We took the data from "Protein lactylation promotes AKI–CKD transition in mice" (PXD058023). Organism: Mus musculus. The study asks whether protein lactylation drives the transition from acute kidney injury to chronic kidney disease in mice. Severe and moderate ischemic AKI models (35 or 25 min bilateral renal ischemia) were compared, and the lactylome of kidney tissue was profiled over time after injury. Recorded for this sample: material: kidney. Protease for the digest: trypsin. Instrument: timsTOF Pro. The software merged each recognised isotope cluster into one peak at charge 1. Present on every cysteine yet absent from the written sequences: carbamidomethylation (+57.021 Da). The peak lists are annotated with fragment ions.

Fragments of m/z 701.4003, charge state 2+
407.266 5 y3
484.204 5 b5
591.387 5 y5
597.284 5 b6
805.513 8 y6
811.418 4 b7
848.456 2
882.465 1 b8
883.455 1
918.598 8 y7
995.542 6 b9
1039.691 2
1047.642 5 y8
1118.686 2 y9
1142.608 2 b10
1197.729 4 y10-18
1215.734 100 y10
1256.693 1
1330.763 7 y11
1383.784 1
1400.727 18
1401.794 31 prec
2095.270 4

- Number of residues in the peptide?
  Peptide length = 12 residues.

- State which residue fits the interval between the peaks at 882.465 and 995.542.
  The match is leucine or isoleucine (L/I): gap 113.077, residue mass 113.084.

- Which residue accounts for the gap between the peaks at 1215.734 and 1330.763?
  The step is 115.029; aspartate (D) has residue mass 115.027 and matches it.

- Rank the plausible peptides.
  - ADPAELK(hib)AIFLK (0.90)

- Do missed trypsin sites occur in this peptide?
  No, none.

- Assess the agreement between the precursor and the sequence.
  -3.9 ppm, based on a calculated m/z of 701.4030.

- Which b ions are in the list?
  b5, b6, b7, b8, b9 and b10.

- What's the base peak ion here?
  Peak at m/z 1215.734, assigned y10: the last 10 residues (PAELKAIFLK), charge 1+.